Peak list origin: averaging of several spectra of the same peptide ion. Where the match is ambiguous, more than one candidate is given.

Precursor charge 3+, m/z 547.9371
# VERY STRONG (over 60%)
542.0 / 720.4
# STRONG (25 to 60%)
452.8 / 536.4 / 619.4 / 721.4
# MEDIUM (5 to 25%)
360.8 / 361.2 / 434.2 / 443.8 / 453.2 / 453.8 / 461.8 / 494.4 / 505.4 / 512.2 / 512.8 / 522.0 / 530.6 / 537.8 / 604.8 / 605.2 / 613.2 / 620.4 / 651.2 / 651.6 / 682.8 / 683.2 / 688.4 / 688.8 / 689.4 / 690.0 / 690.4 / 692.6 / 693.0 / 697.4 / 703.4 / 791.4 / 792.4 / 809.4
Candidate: TFTTQETITNAESAK
Confidence in the match: probable
Modified residues: none | Cleavages seen: 6 of 14 | Stretches of unproven order: T1-F2, T3-T7, E12-K15
Fragment matches: 434.2 (y4), 505.4 (y5), 619.4 (y6), 720.4 (y7), 360.8 (y7++), 697.4 (y13++), 809.4 (b7), 461.8 (b8++), 512.2 (b9++), 604.8 (b11++), 452.8 (b8-H2O++), 542.0 (precursor-H2O+++), 620.4 (y6 iso1), 721.4 (y7 iso1)

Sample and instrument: The sample material stems from Danio rerio. Fragmentation used: CID. Fragments were measured at unit resolution, so match them within 0.5 m/z.